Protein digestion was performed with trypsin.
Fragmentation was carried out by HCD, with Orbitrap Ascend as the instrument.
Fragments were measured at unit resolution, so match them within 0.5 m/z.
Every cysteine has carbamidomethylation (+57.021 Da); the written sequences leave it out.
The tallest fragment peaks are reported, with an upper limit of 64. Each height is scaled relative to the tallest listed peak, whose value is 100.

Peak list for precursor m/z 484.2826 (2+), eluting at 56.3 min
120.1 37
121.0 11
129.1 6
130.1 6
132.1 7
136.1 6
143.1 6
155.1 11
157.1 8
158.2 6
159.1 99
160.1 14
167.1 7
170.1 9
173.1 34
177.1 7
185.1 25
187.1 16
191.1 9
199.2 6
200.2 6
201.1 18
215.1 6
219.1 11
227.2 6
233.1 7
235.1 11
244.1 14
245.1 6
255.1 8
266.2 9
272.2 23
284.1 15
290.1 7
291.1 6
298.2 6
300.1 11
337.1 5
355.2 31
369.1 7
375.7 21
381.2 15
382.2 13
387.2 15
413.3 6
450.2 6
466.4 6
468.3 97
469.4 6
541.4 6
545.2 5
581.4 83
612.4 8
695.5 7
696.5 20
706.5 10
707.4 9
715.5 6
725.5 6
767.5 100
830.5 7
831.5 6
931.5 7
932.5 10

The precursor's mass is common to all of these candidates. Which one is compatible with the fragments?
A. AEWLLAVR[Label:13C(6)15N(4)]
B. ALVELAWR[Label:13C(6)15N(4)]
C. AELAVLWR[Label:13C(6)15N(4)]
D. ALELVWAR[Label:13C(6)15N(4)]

Select A (AEWLLAVR[Label:13C(6)15N(4)]). The b and y ions that match come to 10 for A, 3 for B, 3 for C and 2 for D.

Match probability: 0.99
Fragment annotation:
mz,ion
767.5,y6
159.1,Imm-W
468.3,y4
581.4,y5
173.1,a2
355.2,y3
185.1,y1
201.1,b2
387.2,b3
284.1,y2
266.2,y2-18
167.1,y1-18
369.1,b3-18
469.4,y4 13C
337.1,y3-18